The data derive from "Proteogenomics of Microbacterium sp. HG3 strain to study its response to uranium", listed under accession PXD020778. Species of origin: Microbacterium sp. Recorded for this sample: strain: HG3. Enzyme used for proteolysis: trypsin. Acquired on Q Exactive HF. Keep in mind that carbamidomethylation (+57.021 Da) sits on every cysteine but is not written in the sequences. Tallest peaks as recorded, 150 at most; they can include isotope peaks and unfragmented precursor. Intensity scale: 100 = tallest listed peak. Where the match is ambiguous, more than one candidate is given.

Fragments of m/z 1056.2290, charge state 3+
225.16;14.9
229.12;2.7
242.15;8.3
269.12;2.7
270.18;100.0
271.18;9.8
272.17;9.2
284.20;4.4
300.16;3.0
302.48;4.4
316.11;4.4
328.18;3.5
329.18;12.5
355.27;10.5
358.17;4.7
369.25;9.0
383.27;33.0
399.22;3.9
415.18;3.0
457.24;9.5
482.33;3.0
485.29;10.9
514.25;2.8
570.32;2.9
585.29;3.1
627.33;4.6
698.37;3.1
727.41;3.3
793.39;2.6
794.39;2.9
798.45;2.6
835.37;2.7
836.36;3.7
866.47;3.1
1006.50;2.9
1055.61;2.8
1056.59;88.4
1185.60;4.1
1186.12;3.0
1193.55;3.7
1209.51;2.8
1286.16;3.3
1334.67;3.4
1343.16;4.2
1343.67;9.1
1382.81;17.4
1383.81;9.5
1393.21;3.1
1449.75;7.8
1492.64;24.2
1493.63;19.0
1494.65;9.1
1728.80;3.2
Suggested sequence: GIVIVDEAYQEFAPHDAVSALTLLEGRPR [90%]
PTMs: none
Formula: C142H224N38O44
Theoretical neutral mass: 3165.6459 Da
Precursor error: +6.1 ppm
Share of listed intensity explained: 48%
Labelled peaks:
mz,ion
270.18,b3
271.18,b3 13C
272.17,y2
300.16,int. LEG
316.11,int. DEA
328.18,int. IVD
329.18,int. AVSA
355.27,a4
383.27,b4
415.18,int. VDEA
482.33,b5
485.29,y4
866.47,y16^2+
1185.60,y21^2+
1343.16,y24^2+
1343.67,y24^2+ 13C
1382.81,y13
1383.81,y13 13C